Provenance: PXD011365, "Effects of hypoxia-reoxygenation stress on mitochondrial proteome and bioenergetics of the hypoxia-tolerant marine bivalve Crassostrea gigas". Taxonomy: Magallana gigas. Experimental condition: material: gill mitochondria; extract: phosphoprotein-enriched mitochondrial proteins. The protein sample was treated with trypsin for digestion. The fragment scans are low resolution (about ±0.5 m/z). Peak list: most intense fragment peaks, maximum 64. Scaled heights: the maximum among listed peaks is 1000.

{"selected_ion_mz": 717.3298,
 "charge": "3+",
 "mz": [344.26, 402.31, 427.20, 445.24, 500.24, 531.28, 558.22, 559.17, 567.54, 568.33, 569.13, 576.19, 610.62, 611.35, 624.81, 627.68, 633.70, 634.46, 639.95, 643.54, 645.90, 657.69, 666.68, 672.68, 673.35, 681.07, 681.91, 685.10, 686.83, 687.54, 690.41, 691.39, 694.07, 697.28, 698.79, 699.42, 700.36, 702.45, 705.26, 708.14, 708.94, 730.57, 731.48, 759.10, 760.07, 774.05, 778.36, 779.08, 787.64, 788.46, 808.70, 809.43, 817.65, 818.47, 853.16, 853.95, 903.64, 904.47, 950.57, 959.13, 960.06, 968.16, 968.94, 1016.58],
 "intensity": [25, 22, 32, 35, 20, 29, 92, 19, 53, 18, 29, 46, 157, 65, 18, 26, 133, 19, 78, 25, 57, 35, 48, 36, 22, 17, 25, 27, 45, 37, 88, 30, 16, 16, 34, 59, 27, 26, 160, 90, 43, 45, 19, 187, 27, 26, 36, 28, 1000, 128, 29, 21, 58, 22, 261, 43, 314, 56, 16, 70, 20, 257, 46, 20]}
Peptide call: DVETMGGSSQASVEGTTHTVR via the M+1 peak
Probability correct: 0.80
Neutral mass: 2148.968 Da (M+1 peak)
Explained peaks: 344.26 = b3, 445.24 = b4, 558.22 = b5-H2O, 559.17 = b5-H2O iso1, 643.54 = y12^2+, 690.41 = b7, 691.39 = b7 iso1, 730.57 = y14^2+, 759.10 = y15^2+, 787.64 = y16^2+, 853.16 = y17^2+, 903.64 = y18^2+, 968.16 = y19^2+